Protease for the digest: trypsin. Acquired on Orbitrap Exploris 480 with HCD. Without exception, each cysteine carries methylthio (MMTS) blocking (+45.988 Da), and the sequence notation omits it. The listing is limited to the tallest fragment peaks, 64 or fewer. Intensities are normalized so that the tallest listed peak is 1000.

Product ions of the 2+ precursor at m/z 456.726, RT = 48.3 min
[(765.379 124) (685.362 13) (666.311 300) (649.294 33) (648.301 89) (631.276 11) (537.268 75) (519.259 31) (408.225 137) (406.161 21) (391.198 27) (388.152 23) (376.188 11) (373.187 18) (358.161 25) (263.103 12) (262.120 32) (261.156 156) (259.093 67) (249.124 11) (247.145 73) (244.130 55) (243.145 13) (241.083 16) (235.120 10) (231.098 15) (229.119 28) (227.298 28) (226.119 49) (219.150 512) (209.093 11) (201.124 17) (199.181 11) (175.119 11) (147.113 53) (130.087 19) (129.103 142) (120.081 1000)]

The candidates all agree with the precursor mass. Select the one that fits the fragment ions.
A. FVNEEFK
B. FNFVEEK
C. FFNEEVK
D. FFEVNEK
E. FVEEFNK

E, peptide FVEEFNK. Matching the b and y ions to the spectrum gives 4 for A, 3 for B, 2 for C, 2 for D and 8 for E.

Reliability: near certain
Labelled peaks:
ion	m/z
immonium F	120.081
a2	219.150
y5	666.311
y2	261.156
y1-H2O	129.103
y3	408.225
y6	765.379
y5-H2O	648.301
y4	537.268
b2	247.145
internal-EE	259.093
y2-NH3	244.130
y1	147.113
internal-FN	262.120
y4-H2O	519.259
internal-VE	229.119
y3-NH3	391.198
internal-VEE	358.161
internal-EEF-H2O	388.152
internal-EEF	406.161
y1-NH3	130.087
internal-VE-CO	201.124
internal-EE-H2O	241.083
internal-EE-CO	231.098
y2-H2O	243.145
b3	376.188